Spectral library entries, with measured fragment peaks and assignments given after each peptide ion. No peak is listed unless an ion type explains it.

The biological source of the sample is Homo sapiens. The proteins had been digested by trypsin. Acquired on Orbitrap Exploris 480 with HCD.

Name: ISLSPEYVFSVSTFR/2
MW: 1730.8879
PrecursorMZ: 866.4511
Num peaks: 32
173.128 260 a2
175.119 85 y1
183.113 75 b2-18
185.092 54 internal SP
199.108 108 internal PE-28
201.123 728 b2
227.103 311 internal PE
270.145 146 internal SLS-18
288.155 310 internal SLS
296.197 576 b3-18
314.135 119 internal SPE
314.207 138 b3
373.245 100 a4
383.229 248 b4-18
390.166 263 internal PEY
401.239 380 b4
423.235 68 y3
477.198 77 internal SPEY
489.234 149 internal PEYV
510.267 268 y4
609.336 120 y5
636.303 48 internal PEYVF
666.335 768 y11(2+)
696.367 444 y6
709.851 185 y12(2+)
757.388 44 y13-18(2+)
790.397 47 b7
843.435 999 y7
857.445 63 precursor-18(2+)
857.946 89 precursor-17(2+)
942.504 542 y8
1105.567 524 y9
Confidence: firm, 99%

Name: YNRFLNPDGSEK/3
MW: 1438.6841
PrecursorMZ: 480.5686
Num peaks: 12
120.081 239 imm F
129.102 546 y1-18
130.086 190 y1-17
136.076 999 imm Y
147.113 365 y1
316.648 480 y6(2+)
420.209 175 y4
535.236 183 y5
581.283 127 b4
632.289 622 y6
694.368 280 b5
808.409 256 b6
Confidence: firm, 99%

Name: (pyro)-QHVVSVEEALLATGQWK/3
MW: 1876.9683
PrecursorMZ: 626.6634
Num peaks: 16
147.113 238 y1
348.167 149 b3
447.236 210 b4
481.733 199 b9(2+)
516.257 207 b5-18
518.272 302 y4
615.326 162 b6-18
619.320 534 y5
672.346 124 y6-18
690.358 936 y6
762.380 200 b7
803.440 526 y7
891.420 415 b8
916.520 119 y8
962.458 999 b9
1075.542 267 b10
Confidence: firm, 99%